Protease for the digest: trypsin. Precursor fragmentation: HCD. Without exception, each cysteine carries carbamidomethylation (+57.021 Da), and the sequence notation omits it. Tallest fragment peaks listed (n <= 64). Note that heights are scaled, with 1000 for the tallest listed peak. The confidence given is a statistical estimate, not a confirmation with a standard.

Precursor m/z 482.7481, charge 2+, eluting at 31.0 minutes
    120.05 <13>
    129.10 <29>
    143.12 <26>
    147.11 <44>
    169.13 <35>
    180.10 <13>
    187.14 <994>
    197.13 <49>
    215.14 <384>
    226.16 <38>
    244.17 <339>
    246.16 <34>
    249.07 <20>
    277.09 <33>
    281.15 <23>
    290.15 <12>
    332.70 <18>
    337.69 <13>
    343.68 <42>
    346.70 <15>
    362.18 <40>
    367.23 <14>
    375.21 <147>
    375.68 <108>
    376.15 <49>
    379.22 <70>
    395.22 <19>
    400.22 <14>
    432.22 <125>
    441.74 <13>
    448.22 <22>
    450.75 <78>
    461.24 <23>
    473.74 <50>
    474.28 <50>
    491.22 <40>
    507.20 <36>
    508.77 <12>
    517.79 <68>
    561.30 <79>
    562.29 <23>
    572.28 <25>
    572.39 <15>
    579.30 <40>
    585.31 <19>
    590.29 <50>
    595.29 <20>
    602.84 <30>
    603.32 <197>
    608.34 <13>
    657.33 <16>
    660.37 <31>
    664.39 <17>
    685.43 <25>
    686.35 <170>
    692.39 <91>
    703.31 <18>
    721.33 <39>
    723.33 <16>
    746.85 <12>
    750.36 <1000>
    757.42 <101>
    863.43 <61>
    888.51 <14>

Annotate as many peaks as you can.
y1 +K 147.11, y2 +P 244.17, y3 +M 375.21, y5 +EV 603.32, y6 +M(ox) 750.36, y6^2+ 375.68, y7 +L 863.43, y7^2+ 432.22, b2 +TL 215.14, b3 +M(ox) 362.18, b4 +E 491.22, b5 +V 590.29, b6 +M 721.33, y1-H2O 129.10, y2-H2O 226.16, y5-H2O 585.31, y6-CH4SO^2+ 343.68, y7-CH4SO^2+ 400.22, b2-H2O 197.13, b5-H2O 572.28, b6-CH4SO 657.33, b6-H2O 703.31, a2 187.14, a5 562.29, precursor-CH4SO^2+ 450.75, precursor-H2O^2+ 473.74, int(M(ox)EVM) 507.20

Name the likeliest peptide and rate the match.
- TLM(ox)EVMPK (0.99)